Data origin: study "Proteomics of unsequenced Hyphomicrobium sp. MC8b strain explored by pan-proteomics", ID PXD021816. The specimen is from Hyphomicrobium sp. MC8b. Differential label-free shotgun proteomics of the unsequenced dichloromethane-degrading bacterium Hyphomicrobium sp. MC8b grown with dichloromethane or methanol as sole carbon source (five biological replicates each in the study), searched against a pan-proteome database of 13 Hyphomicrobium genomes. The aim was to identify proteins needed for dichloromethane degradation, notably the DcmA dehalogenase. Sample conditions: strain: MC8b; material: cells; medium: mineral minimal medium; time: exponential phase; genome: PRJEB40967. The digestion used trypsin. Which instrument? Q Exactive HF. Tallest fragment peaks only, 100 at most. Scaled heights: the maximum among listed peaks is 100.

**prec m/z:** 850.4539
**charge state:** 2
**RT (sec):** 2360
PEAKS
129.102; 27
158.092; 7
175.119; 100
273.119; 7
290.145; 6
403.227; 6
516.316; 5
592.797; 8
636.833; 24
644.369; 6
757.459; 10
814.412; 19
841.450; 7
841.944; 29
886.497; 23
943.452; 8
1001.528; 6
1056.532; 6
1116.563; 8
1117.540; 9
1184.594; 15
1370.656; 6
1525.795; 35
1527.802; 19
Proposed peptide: LAKDRDDELQILDR [0.99]
Mass error: +1.9 ppm
Bond coverage: 10 of 13
Measured neutral mass: 1698.893 Da
Ion assignments:
mz,ion
158.092,y1-NH3
175.119,y1
273.119,y2-NH3
290.145,y2
403.227,y3
516.316,y4
592.797,b10^2
636.833,y10^2
644.369,y5
757.459,y6
814.412,b7
841.450,precursor-H2O^2
841.944,precursor-NH3^2
886.497,y7
943.452,b8
1001.528,y8
1056.532,b9
1116.563,y9
1184.594,b10
1370.656,y11-NH3
1525.795,b13